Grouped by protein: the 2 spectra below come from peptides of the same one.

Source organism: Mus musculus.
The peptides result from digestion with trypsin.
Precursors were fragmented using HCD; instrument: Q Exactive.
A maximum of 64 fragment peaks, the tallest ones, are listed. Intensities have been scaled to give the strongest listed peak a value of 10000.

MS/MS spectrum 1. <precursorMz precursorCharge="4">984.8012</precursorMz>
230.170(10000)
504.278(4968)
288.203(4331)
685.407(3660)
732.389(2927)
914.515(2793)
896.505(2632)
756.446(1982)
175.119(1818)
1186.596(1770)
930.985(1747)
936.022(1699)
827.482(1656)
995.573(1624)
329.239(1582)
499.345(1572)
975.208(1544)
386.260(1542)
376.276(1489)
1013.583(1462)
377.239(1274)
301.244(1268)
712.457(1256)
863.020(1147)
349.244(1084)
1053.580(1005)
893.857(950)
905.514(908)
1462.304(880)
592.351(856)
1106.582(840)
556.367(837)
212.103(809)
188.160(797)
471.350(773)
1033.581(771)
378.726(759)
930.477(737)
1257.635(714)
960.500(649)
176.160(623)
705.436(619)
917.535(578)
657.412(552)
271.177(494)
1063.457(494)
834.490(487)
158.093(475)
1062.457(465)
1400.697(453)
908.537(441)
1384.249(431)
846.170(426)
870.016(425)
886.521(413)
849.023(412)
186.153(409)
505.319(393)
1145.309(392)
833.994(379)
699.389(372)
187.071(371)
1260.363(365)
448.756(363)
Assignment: (tmt)-VGLGEAASVPGTVK(tmt)PEDK(tmt)LE(me)APELDLDSELR [90%]
Peak labels:
y1: 175.119
y2: 288.203
y4: 504.278
y6: 732.389
y8: 960.500
y10: 1186.596
y11: 1257.635
y12: 1400.697
y14^2: 936.022
y17^2: 1106.582
y22^2: 1462.304
y22^3: 975.208
b1: 329.239
b2: 386.260
b3: 499.345
b4: 556.367
b5: 685.407
b6: 756.446
b7: 827.482
b8: 914.515
b9: 1013.583
b14^2: 863.020
b17^2: 1033.581
b19^3: 846.170
b20^3: 893.857
b21^3: 917.535
y1-17: 158.093
y2-17: 271.177
b8-18: 896.505
b9-18: 995.573
a1: 301.244
a3: 471.350
a5: 657.412
a8: 886.521
int(GE): 187.071
int(K(tmt)PED): 699.389
int(PGTVK(tmt)): 712.457
whole tag: 230.170

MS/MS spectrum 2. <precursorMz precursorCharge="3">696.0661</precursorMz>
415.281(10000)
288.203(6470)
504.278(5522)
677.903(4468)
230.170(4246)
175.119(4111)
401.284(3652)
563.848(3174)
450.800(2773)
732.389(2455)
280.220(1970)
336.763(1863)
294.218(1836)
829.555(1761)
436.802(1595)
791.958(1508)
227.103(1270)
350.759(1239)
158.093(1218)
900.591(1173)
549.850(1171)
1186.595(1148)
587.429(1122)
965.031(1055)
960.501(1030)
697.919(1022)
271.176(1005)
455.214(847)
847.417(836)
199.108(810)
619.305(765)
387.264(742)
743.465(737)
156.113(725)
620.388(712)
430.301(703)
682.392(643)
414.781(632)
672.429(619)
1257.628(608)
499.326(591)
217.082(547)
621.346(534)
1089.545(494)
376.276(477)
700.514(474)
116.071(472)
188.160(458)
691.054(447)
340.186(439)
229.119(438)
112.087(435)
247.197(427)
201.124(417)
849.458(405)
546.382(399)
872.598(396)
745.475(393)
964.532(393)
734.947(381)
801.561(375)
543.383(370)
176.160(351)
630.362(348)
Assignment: (tmt)-K(tmt)LEAPELDLDSELR [99%]
Peak labels:
y1: 175.119
y2: 288.203
y4: 504.278
y5: 619.305
y6: 732.389
y7: 847.417
y8: 960.501
y9: 1089.545
y10: 1186.595
y11: 1257.628
b1: 587.429
b1^2: 294.218
b2: 700.514
b2^2: 350.759
b3: 829.555
b3^2: 415.281
b4: 900.591
b4^2: 450.800
b5^2: 499.326
b6^2: 563.848
b7^2: 620.388
b8^2: 677.903
b10^2: 791.958
y1-17: 158.093
y2-17: 271.176
a3: 801.561
a4: 872.598
int(PE-28): 199.108
int(LD-28): 201.124
int(SE): 217.082
int(PE): 227.103
int(LD): 229.119
int(PEL): 340.186
int(PELD): 455.214
imm(R-17): 112.087
whole tag: 230.170

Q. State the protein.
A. Titin (Ttn, A2ASS6).